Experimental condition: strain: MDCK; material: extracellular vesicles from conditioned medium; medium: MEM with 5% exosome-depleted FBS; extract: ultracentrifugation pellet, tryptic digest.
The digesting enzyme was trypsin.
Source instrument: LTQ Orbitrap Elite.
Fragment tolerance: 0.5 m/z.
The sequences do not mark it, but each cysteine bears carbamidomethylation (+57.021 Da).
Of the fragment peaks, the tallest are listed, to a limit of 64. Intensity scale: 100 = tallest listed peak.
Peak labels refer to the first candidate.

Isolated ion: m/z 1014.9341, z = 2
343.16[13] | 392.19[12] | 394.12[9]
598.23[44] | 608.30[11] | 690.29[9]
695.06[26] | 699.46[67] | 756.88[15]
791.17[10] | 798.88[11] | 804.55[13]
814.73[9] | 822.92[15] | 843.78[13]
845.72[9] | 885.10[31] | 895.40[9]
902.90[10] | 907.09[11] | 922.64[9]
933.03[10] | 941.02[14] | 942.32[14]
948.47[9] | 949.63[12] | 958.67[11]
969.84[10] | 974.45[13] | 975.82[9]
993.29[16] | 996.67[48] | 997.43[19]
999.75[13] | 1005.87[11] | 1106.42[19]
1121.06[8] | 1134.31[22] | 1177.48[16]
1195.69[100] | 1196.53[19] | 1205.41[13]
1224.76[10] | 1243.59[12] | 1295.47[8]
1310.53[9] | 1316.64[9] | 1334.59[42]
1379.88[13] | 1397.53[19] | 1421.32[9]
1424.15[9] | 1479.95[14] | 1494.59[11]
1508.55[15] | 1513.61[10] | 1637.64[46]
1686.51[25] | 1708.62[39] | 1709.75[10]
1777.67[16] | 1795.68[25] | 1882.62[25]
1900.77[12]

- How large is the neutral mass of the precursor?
  2027.854 Da [(m/z − 1.00728) × 2].

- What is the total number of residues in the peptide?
  Number of residues: 21.

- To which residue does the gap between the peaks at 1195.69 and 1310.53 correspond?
  The observed gap, 114.84, agrees with the residue mass of aspartate (D), 115.03.

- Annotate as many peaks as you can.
  1195.69 [y12] | 699.46 [y14^2] | 1637.64 [b17] | 598.23 [y12^2] | 1334.59 [b14] | 1708.62 [b18] | 695.06 [y7] | 1882.62 [b20] | 1686.51 [y17] | 1795.68 [b19] | 1134.31 [b12] | 1397.53 [y14] | 1106.42 [a12] | 1196.53 [y12+i] | 1777.67 [b19-H2O] | 1177.48 [y12-H2O or a13] | 756.88 [y15^2] | 1508.55 [b16] | 343.16 [b4] | 1205.41 [b13] | 843.78 [y17^2] | 392.19 [y4] | 1005.87 [precursor-H2O^2] | 958.67 [y20^2] | 608.30 [y6] | 1494.59 [y15-H2O] | 1709.75 [b18+i] | 1310.53 [y13] | 895.40 [y9] | 1421.32 [b15]

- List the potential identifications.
  #1 (+42.01)-AAASSSDSDSGRAESSEASSK (prob. 99%)

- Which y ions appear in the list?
  y4, y6, y7, y9, y12, y13, y14, y15, y17 and y20.

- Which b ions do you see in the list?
  b4, b12, b13, b14, b15, b16, b17, b18, b19 and b20.